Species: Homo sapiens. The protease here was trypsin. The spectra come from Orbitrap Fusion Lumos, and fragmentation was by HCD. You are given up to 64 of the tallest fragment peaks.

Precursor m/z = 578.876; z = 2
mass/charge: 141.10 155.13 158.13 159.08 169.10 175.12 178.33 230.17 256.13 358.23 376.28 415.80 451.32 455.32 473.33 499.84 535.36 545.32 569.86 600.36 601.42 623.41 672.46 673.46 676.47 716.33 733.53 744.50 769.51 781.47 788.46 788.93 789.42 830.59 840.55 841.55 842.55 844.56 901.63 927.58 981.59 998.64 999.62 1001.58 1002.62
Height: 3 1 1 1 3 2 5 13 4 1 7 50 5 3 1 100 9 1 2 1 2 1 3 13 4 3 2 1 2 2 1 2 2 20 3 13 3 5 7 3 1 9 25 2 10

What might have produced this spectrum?
SAPAPK[TMT6plex]K[TMT6plex] [99%]

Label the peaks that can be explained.
499.84 y(5)^2+; 830.59 y(3); 230.17 intact tag; 535.36 y(6)^2+; 376.28 y(1); 901.63 y(4); 451.32 y(4)^2+; 256.13 b(3); 169.10 int(AP); 141.10 int(AP-CO); 455.32 int(PK[TMT6plex]); 733.53 y(2); 781.47 b(6); 623.41 int(PAPK[TMT6plex]); 159.08 b(2)